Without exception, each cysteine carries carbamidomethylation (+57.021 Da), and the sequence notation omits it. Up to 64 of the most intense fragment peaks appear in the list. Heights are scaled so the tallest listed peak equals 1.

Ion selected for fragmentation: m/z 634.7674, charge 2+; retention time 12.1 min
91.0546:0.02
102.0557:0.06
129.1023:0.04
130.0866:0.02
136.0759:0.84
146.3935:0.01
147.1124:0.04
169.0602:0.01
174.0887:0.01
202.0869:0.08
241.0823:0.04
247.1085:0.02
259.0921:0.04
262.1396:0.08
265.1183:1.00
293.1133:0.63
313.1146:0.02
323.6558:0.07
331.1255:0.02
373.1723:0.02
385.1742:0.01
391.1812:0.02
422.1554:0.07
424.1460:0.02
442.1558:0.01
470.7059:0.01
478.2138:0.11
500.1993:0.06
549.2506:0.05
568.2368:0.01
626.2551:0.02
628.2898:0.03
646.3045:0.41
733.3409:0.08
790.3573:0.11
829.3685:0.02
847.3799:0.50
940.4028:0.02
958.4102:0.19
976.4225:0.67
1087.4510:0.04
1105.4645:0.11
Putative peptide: YEEGGSPASEDK [99%]
PTMs: none
Molecular formula: C52H77N13O24
Theoretical neutral mass: 1267.5204 Da
Error: -0.2 ppm
Matched intensity: 96%
Source protein: Uncharacterized protein (NEZAVI_LOCUS1858, A0A9P0E650)
Position in protein: 128-139
Taxon: Nezara viridula
Neutral mass: 1267.520 Da
Specificity: one end was not made by the enzyme
Order not shown by the fragments: none
Labelled peaks: 265.1183 -> a2, 136.0759 -> imm Y, 976.4225 -> y10, 293.1133 -> b2, 847.3799 -> y9, 646.3045 -> y6, 958.4102 -> y10-18, 790.3573 -> y8, 1105.4645 -> y11, 478.2138 -> y4, 733.3409 -> y7, 262.1396 -> y2, 422.1554 -> b3, 323.6558 -> y6(2+), 102.0557 -> imm E, 500.1993 -> int. PASED, 549.2506 -> y5, 1087.4510 -> y11-18, 259.0921 -> int. EE, 241.0823 -> int. EE-18, 129.1023 -> y1-18, 147.1124 -> y1, 628.2898 -> y6-18, 829.3685 -> y9-18, 391.1812 -> y3, 373.1723 -> y3-18, 331.1255 -> int. EGGS, 626.2551 -> prec-17(2+), 130.0866 -> y1-17, 385.1742 -> int. PASE

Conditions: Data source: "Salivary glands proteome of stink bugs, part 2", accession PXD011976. Sample origin: Nezara viridula. Sample conditions: material: salivary glands; sex and stage: mature female; extract: soluble protein extract, trypsin digest. Peptides were produced with trypsin as the protease. MS used: Q Exactive Plus.